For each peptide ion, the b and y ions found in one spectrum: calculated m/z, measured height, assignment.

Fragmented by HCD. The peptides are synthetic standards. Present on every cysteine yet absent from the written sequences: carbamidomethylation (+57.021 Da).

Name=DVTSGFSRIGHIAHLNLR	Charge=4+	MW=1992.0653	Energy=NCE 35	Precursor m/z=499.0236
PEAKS
peak_mz:593.664; RelativeIntensity:100.00; label:y16+++
peak_mz:559.981; RelativeIntensity:43.60; label:y15+++
peak_mz:215.103; RelativeIntensity:23.49; label:b2
peak_mz:723.426; RelativeIntensity:22.88; label:y6
peak_mz:795.952; RelativeIntensity:21.69; label:y14++
peak_mz:652.389; RelativeIntensity:20.08; label:y5
peak_mz:326.698; RelativeIntensity:17.76; label:y5++
peak_mz:530.971; RelativeIntensity:15.75; label:y14+++
peak_mz:515.330; RelativeIntensity:14.51; label:y4
peak_mz:839.468; RelativeIntensity:11.25; label:y15++
peak_mz:362.217; RelativeIntensity:10.87; label:y6++
peak_mz:418.759; RelativeIntensity:8.51; label:y7++
peak_mz:402.246; RelativeIntensity:7.46; label:y3
peak_mz:175.119; RelativeIntensity:7.24; label:y1
peak_mz:693.907; RelativeIntensity:5.70; label:y12++
peak_mz:767.442; RelativeIntensity:4.02; label:y13++
peak_mz:836.510; RelativeIntensity:3.65; label:y7
peak_mz:316.150; RelativeIntensity:3.08; label:b3
peak_mz:511.964; RelativeIntensity:2.49; label:y13+++
peak_mz:515.799; RelativeIntensity:2.33; label:y9++
peak_mz:487.288; RelativeIntensity:2.29; label:y8++
peak_mz:288.203; RelativeIntensity:1.65; label:y2
peak_mz:462.941; RelativeIntensity:1.39; label:y12+++
peak_mz:572.341; RelativeIntensity:1.13; label:y10++
peak_mz:626.687; RelativeIntensity:0.66; label:y17+++
peak_mz:569.297; RelativeIntensity:0.65; label:b16+++
peak_mz:939.526; RelativeIntensity:0.56; label:y17++
peak_mz:1030.590; RelativeIntensity:0.48; label:y9
peak_mz:258.169; RelativeIntensity:0.23; label:y4++
$$$$

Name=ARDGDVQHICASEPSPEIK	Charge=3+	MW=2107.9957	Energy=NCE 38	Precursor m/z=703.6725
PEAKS
peak_mz:742.348; RelativeIntensity:100.00; label:b7
peak_mz:440.207; RelativeIntensity:46.95; label:b8++
peak_mz:515.221; RelativeIntensity:39.82; label:b5
peak_mz:486.292; RelativeIntensity:34.94; label:y4
peak_mz:670.377; RelativeIntensity:29.96; label:y6
peak_mz:879.407; RelativeIntensity:27.64; label:b8
peak_mz:260.197; RelativeIntensity:26.07; label:y2
peak_mz:147.113; RelativeIntensity:23.55; label:y1
peak_mz:720.320; RelativeIntensity:20.54; label:b13++
peak_mz:576.764; RelativeIntensity:19.64; label:b10++
peak_mz:614.289; RelativeIntensity:18.64; label:b6
peak_mz:496.749; RelativeIntensity:16.86; label:b9++
peak_mz:1117.519; RelativeIntensity:13.44; label:y10
peak_mz:612.283; RelativeIntensity:12.38; label:b11++
peak_mz:992.491; RelativeIntensity:11.40; label:b9
peak_mz:655.799; RelativeIntensity:7.82; label:b12++
peak_mz:1439.633; RelativeIntensity:7.12; label:b13
peak_mz:886.452; RelativeIntensity:6.52; label:y8
peak_mz:957.489; RelativeIntensity:6.45; label:y9
peak_mz:812.363; RelativeIntensity:4.40; label:b15++
peak_mz:573.324; RelativeIntensity:3.96; label:y5
peak_mz:768.847; RelativeIntensity:3.67; label:b14++
peak_mz:343.172; RelativeIntensity:3.53; label:b3
peak_mz:925.410; RelativeIntensity:3.42; label:b17++
peak_mz:1230.604; RelativeIntensity:3.23; label:y11
peak_mz:228.146; RelativeIntensity:2.44; label:b2
peak_mz:307.648; RelativeIntensity:2.16; label:b6++
peak_mz:371.678; RelativeIntensity:1.92; label:b7++
peak_mz:684.335; RelativeIntensity:1.18; label:y12++
peak_mz:389.239; RelativeIntensity:1.02; label:y3
peak_mz:1223.559; RelativeIntensity:0.98; label:b11
peak_mz:1152.521; RelativeIntensity:0.87; label:b10
peak_mz:258.114; RelativeIntensity:0.79; label:b5++
peak_mz:1310.591; RelativeIntensity:0.74; label:b12
$$$$

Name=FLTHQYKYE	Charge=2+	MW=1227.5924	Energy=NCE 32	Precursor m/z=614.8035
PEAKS
peak_mz:311.124; RelativeIntensity:100.00; label:y2
peak_mz:484.727; RelativeIntensity:52.78; label:y7++
peak_mz:261.160; RelativeIntensity:51.37; label:b2
peak_mz:541.269; RelativeIntensity:48.80; label:y8++
peak_mz:541.277; RelativeIntensity:48.80; label:b8++
peak_mz:627.325; RelativeIntensity:48.17; label:b5
peak_mz:790.388; RelativeIntensity:44.02; label:b6
peak_mz:434.203; RelativeIntensity:43.38; label:y6++
peak_mz:968.447; RelativeIntensity:35.28; label:y7
peak_mz:867.400; RelativeIntensity:30.81; label:y6
peak_mz:148.060; RelativeIntensity:26.15; label:y1
peak_mz:439.219; RelativeIntensity:25.44; label:y3
peak_mz:918.483; RelativeIntensity:24.38; label:b7
peak_mz:602.282; RelativeIntensity:23.74; label:y4
peak_mz:730.341; RelativeIntensity:22.17; label:y5
peak_mz:499.266; RelativeIntensity:17.97; label:b4
peak_mz:459.745; RelativeIntensity:10.99; label:b7++
peak_mz:362.207; RelativeIntensity:7.24; label:b3
peak_mz:1081.531; RelativeIntensity:6.98; label:y8
peak_mz:1081.547; RelativeIntensity:6.98; label:b8
$$$$

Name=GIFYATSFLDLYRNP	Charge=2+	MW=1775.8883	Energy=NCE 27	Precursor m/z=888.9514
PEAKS
peak_mz:1225.621; RelativeIntensity:100.00; label:y10
peak_mz:318.181; RelativeIntensity:68.60; label:b3
peak_mz:1296.658; RelativeIntensity:62.06; label:y11
peak_mz:777.389; RelativeIntensity:53.86; label:y6
peak_mz:1124.573; RelativeIntensity:52.34; label:y9
peak_mz:549.278; RelativeIntensity:47.24; label:y4
peak_mz:1037.542; RelativeIntensity:38.21; label:y8
peak_mz:386.215; RelativeIntensity:37.01; label:y3
peak_mz:890.473; RelativeIntensity:35.08; label:y7
peak_mz:662.362; RelativeIntensity:24.21; label:y5
peak_mz:481.245; RelativeIntensity:23.08; label:b4
peak_mz:171.113; RelativeIntensity:17.46; label:b2
$$$$

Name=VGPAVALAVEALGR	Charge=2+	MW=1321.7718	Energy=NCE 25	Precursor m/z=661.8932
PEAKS
peak_mz:899.531; RelativeIntensity:100.00; label:y9
peak_mz:583.848; RelativeIntensity:67.72; label:y12++
peak_mz:715.410; RelativeIntensity:55.86; label:y7
peak_mz:828.494; RelativeIntensity:47.24; label:y8
peak_mz:424.255; RelativeIntensity:43.16; label:b5
peak_mz:644.373; RelativeIntensity:34.08; label:y6
peak_mz:325.187; RelativeIntensity:29.03; label:b4
peak_mz:998.599; RelativeIntensity:28.30; label:y10
peak_mz:495.293; RelativeIntensity:22.44; label:b6
peak_mz:608.377; RelativeIntensity:18.16; label:b7
peak_mz:545.304; RelativeIntensity:16.81; label:y5
peak_mz:679.414; RelativeIntensity:15.42; label:b8
peak_mz:612.359; RelativeIntensity:14.31; label:y13++
peak_mz:232.140; RelativeIntensity:10.68; label:y2
peak_mz:416.262; RelativeIntensity:10.57; label:y4
peak_mz:1069.636; RelativeIntensity:6.41; label:y11
peak_mz:778.482; RelativeIntensity:6.09; label:b9
peak_mz:345.224; RelativeIntensity:5.50; label:y3
peak_mz:254.150; RelativeIntensity:4.83; label:b3
peak_mz:907.525; RelativeIntensity:3.47; label:b10
peak_mz:978.562; RelativeIntensity:2.64; label:b11
peak_mz:450.269; RelativeIntensity:2.28; label:y9++
peak_mz:1166.689; RelativeIntensity:2.26; label:y12
peak_mz:1091.646; RelativeIntensity:2.22; label:b12
peak_mz:175.119; RelativeIntensity:1.74; label:y1
peak_mz:1223.711; RelativeIntensity:1.72; label:y13
peak_mz:157.097; RelativeIntensity:1.27; label:b2
peak_mz:1148.667; RelativeIntensity:0.83; label:b13
peak_mz:499.803; RelativeIntensity:0.48; label:y10++
$$$$

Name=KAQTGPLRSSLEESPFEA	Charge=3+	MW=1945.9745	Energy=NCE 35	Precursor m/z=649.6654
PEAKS
peak_mz:742.889; RelativeIntensity:100.00; label:b14++
peak_mz:699.373; RelativeIntensity:35.64; label:b13++
peak_mz:634.852; RelativeIntensity:30.74; label:b12++
peak_mz:292.164; RelativeIntensity:19.91; label:b6++
peak_mz:864.949; RelativeIntensity:17.97; label:b16++
peak_mz:570.330; RelativeIntensity:15.95; label:b11++
peak_mz:791.415; RelativeIntensity:15.30; label:b15++
peak_mz:463.219; RelativeIntensity:9.21; label:y4
peak_mz:219.098; RelativeIntensity:7.56; label:y2
peak_mz:200.139; RelativeIntensity:5.65; label:b2
peak_mz:513.788; RelativeIntensity:4.67; label:b10++
peak_mz:929.471; RelativeIntensity:3.07; label:b17++
$$$$